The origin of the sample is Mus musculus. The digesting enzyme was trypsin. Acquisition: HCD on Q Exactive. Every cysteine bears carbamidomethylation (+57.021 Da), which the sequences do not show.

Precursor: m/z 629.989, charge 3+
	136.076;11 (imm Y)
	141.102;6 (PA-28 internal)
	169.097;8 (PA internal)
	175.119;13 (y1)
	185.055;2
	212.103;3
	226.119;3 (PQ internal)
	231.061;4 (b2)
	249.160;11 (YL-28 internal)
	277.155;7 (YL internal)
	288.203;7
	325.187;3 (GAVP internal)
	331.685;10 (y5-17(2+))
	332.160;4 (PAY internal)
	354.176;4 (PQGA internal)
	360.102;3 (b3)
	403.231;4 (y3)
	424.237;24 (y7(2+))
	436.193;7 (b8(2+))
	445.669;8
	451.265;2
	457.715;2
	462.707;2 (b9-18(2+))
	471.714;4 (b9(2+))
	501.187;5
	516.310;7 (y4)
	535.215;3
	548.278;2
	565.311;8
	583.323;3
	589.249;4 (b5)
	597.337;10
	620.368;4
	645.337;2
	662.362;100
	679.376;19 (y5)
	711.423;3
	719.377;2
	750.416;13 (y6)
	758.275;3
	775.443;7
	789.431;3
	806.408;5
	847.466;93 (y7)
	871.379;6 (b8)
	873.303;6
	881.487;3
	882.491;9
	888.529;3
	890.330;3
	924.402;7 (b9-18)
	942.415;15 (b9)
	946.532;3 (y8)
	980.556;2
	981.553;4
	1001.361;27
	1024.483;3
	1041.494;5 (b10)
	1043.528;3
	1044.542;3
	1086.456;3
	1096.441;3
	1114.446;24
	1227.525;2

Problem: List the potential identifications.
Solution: DDEKTPQGAVPAYLLDR
Confidence: confident, 99%
Likely co-fragmented peptide: SGMSHEEDQLIPNLYR/3 at m/z 630.30, with y3 451.265, y4 565.311, y5 662.362, b7 758.275, y6 775.443, b8 873.303, y7 888.529, b9 1001.361, b10 1114.446, b11 1227.525